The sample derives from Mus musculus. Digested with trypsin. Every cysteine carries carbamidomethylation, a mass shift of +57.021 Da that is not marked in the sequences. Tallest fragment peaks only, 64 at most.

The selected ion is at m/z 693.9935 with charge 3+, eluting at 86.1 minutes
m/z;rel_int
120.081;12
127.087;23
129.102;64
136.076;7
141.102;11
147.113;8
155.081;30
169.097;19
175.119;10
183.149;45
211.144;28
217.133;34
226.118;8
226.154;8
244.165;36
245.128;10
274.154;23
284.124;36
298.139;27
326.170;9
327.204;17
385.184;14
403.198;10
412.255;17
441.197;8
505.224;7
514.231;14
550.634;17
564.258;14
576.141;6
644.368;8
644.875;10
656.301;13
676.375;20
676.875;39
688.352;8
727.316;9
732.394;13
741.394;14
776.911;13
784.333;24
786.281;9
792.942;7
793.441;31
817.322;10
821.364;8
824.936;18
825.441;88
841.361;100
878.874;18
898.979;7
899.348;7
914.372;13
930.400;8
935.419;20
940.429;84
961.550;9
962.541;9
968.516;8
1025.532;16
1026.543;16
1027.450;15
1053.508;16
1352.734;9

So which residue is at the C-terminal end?
Arginine [R].

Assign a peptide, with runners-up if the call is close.
LPLDDDDDKIVGGYTCQR, high, 99%

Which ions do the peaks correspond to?
841.361 -> y7; 940.429 -> y8; 183.149 -> a2; 211.144 -> b2; 784.333 -> b7; 935.419 -> y16++; 878.874 -> y15++; 327.204 -> IVGG internal; 1053.508 -> y9; 1027.450 -> b9; 564.258 -> y4; 514.231 -> b9++; 656.301 -> y17+++; 175.119 -> y1; 326.170 -> PLD internal; 727.316 -> y5; 821.364 -> y14++; 441.197 -> PLDD internal; 505.224 -> b9-H2O++; 136.076 -> imm. Y